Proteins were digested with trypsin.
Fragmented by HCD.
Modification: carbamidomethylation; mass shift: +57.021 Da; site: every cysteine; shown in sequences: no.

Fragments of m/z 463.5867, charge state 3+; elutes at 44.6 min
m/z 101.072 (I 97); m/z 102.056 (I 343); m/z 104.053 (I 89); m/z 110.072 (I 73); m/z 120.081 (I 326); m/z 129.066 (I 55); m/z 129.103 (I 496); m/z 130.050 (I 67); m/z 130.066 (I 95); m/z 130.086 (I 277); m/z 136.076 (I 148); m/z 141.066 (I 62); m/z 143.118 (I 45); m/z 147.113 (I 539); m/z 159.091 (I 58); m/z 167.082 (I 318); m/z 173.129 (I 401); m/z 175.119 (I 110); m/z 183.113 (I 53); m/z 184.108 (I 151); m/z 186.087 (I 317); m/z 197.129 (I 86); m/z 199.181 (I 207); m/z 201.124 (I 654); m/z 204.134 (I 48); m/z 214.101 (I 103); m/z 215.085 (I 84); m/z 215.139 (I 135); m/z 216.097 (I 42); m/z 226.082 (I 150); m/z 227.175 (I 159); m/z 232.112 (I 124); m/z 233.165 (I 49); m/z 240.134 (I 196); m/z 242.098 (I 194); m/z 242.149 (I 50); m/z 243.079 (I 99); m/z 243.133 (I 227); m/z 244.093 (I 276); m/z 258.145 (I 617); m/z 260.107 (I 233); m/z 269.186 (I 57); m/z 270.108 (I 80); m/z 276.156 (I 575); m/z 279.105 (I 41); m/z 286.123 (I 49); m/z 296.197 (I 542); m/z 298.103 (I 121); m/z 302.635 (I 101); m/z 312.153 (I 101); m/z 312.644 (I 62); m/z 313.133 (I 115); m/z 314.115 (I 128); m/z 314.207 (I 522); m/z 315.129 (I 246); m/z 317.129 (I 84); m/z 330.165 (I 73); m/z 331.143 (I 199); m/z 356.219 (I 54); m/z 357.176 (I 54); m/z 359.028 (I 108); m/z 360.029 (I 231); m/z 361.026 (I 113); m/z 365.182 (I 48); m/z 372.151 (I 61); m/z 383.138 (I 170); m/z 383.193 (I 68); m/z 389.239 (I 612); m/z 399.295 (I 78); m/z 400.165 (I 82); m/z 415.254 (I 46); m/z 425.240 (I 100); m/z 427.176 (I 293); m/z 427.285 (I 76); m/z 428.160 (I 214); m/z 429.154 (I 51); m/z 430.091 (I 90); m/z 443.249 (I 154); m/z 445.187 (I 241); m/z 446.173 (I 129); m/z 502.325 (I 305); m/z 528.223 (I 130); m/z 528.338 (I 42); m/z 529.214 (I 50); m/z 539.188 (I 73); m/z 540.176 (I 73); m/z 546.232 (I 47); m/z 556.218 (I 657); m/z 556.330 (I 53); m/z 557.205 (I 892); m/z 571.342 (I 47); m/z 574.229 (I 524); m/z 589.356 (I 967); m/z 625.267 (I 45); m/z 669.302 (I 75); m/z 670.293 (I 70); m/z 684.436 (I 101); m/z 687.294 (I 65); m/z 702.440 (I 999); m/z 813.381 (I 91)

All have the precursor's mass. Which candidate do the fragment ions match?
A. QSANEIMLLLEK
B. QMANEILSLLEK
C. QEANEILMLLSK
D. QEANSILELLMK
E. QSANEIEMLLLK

Candidate B, QMANEILSLLEK. b and y ions that find a matching peak: 5 for A, 10 for B, 1 for C, 1 for D and 2 for E.

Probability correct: 0.99
Matched peaks: 101.072: a1; 102.056: imm(E); 104.053: imm(M); 129.103: y1-18; 130.086: y1-17; 147.113: y1; 173.129: internal-LS-28; 183.113: internal-LS-18; 186.087: internal-AN; 199.181: internal-IL-28; 201.124: internal-LS; 215.139: internal-EI-28; 216.097: internal-NE-28; 226.082: internal-NE-18; 227.175: internal-IL; 232.112: a2; 242.098: b2-18; 243.079: b2-17; 243.133: internal-EI; 244.093: internal-NE; 258.145: y2-18; 260.107: b2; 276.156: y2; 296.197: internal-ILS-18; 313.133: b3-18; 314.115: b3-17; 314.207: internal-ILS; 315.129: internal-ANE; 317.129: internal-MAN; 331.143: b3; 356.219: internal-EIL; 357.176: internal-NEI; 389.239: y3; 427.176: b4-18; 428.160: b4-17; 443.249: internal-EILS; 445.187: b4; 446.173: internal-MANE; 502.325: y4; 546.232: a5; 556.218: b5-18; 557.205: b5-17; 571.342: y5-18; 574.229: b5; 589.356: y5; 669.302: b6-18; 670.293: b6-17; 684.436: y6-18; 702.440: y6